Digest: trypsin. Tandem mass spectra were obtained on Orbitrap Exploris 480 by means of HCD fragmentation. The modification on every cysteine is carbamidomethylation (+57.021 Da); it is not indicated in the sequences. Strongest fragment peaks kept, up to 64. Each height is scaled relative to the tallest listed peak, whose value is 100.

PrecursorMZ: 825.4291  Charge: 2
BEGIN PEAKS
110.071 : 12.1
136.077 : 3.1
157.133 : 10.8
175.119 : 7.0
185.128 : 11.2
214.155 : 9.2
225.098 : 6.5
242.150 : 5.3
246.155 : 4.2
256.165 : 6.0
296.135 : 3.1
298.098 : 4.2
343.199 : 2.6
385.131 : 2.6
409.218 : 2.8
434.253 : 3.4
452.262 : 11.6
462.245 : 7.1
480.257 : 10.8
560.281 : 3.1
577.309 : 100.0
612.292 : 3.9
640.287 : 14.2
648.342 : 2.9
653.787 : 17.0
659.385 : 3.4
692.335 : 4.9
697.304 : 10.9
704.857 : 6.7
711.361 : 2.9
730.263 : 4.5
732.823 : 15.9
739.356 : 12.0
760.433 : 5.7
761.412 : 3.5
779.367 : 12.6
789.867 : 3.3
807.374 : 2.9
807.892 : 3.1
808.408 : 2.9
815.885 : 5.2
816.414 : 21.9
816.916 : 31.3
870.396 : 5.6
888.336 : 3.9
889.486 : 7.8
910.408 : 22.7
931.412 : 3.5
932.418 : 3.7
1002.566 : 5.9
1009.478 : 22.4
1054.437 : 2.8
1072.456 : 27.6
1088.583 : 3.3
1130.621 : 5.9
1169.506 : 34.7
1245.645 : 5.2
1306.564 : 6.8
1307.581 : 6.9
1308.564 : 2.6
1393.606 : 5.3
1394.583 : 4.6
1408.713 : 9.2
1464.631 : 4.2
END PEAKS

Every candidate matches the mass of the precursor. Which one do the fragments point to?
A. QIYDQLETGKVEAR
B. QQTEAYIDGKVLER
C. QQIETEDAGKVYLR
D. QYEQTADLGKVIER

Answer: A, QIYDQLETGKVEAR.

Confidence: 99%
What each peak is: imm(Y) 136.077; y1 175.119; a2 214.155; b2 242.150; y2 246.155; y6 659.385; y12^2 704.857; y7 760.433; prec-H2O^2 816.414; prec-NH3^2 816.916; y8 889.486; y9 1002.566; y10 1130.621; y11 1245.645; y12 1408.713
Further peaks fit a co-eluting peptide: AIASHCVMSDPASFR [z=2] - b2 185.128; b3 256.165; b4 343.199; y3 409.218; b5 480.257; y5 577.309; b6 640.287; y6 692.335; b7 739.356; y7 779.367; b8 870.396; y8 910.408; y9 1009.478; b10 1072.456; b11 1169.506; y11 1306.564; y12 1393.606; y13 1464.631